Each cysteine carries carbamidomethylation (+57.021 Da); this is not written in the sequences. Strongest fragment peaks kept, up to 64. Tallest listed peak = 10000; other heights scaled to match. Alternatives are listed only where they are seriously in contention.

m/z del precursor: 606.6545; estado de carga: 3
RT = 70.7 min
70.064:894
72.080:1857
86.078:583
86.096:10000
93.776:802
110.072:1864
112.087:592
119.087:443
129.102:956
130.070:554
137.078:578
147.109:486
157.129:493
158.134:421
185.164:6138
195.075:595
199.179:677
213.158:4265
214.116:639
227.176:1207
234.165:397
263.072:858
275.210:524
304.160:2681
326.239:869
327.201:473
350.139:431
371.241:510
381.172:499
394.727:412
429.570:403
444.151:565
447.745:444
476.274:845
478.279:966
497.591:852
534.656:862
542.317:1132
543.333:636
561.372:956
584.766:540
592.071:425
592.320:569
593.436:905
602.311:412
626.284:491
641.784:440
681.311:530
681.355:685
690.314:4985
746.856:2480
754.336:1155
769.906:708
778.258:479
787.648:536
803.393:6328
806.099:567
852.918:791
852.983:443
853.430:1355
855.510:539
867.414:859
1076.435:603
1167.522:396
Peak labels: 304.160 (y2), 754.336 (y6), 867.414 (y7), 1167.522 (y9), 641.784 (y10 2+), 690.314 (y11 2+), 746.856 (y12 2+), 803.393 (y13 2+), 852.918 (y14 2+), 213.158 (b2), 326.239 (b3), 394.727 (b7 2+), 476.274 (b8 2+), 681.311 (y11-H2O 2+), 185.164 (a2), 199.179 (int II-CO), 227.176 (int II), 626.284 (int PDHYI), 70.064 (imm(P)), 72.080 (imm(V)), 86.096 (imm(L/I)), 110.072 (imm(H)), 112.087 (imm(R-NH3))
Candidate: IVIIPDHYIFTSDER (firm)
Monoisotopic mass: 1816.9359 Da; Intensity explained: 66%; Backbone bonds with an ion: 10 of 14; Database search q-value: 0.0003; From protein: 3-isopropylmalate dehydratase (L484_011268, W9RYX0)

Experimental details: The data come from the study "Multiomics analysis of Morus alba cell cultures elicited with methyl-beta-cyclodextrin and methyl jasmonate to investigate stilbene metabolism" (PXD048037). The sample comes from Morus alba. Recorded for this sample: material: suspension culture cells; extract: total protein, phenol extraction, tryptic digest; treatment: control (unelicited); time: 72 h. The protein sample was treated with trypsin for digestion. Measured on 6550 iFunnel Q-TOF LC/MS (CID).